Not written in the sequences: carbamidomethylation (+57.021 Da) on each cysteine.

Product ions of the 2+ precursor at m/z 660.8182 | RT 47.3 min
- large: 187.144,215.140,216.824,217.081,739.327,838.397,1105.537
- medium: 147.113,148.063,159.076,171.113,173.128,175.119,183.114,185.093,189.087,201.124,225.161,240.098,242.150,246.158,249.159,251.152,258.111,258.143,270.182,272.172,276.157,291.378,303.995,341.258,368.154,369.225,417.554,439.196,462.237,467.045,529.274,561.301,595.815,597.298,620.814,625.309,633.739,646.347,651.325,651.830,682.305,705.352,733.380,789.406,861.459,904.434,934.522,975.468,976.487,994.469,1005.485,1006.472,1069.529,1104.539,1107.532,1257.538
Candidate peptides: {"SEVTDDLVTDAR": "near certain, 99%"}
Mods: none
Formula: C53H89N15O24
Backbone bonds with an ion: 8 of 11
Neutral mass: 1319.622 Da
Residues whose order the peaks leave open: S1-E2, D6-L7, T9-D10
Marked peaks:
- 217.081: b(2)
- 1005.485: y(9)
- 1104.539: y(10)
- 175.119: y(1)
- 189.087: a(2)
- 789.406: y(7)
- 462.237: y(4)
- 904.434: y(8)
- 246.158: y(2)
- 561.301: y(5)

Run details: The origin of the sample is Bos taurus. Recorded for this sample: material: testes parenchyma. The sample was digested using trypsin. Spectra were recorded on Q Exactive using HCD fragmentation.